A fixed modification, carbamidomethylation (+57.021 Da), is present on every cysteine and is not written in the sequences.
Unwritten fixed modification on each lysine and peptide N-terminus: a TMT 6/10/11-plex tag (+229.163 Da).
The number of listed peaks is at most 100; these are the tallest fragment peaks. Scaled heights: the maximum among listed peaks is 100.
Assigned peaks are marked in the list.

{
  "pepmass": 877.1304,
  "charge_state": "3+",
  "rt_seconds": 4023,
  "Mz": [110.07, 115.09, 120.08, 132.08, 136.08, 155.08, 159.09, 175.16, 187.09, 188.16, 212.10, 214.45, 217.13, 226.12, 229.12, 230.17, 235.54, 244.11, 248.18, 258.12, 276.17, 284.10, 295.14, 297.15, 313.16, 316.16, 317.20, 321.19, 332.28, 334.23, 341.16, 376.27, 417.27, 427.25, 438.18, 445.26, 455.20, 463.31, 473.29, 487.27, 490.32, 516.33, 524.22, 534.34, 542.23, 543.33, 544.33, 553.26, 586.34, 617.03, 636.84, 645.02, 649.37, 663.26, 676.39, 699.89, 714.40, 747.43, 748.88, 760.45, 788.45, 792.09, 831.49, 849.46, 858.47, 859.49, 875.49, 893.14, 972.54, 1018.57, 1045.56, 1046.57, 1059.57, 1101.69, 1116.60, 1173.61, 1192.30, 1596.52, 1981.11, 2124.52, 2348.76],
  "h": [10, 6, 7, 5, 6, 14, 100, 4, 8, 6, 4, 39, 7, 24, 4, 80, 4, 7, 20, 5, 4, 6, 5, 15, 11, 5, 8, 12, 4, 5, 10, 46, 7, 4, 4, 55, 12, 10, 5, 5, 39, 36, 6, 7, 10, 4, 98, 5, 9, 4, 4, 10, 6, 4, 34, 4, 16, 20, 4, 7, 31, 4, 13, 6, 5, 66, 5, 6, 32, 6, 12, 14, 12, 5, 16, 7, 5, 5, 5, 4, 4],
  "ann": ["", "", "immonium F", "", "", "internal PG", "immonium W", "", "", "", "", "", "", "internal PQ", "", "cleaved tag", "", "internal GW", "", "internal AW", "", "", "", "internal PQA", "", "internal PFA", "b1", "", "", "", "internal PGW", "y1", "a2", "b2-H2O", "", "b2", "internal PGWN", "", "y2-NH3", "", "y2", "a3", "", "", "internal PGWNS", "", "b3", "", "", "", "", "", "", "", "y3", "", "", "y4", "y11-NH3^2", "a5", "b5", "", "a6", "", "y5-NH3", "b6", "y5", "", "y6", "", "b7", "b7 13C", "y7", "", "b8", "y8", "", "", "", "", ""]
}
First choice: SQVPFAWAPGWNSPQAWNK [very high]
Error: +1.9 ppm
Explained intensity: 73%
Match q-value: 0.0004

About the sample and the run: Enzymatic digestion was performed using trypsin.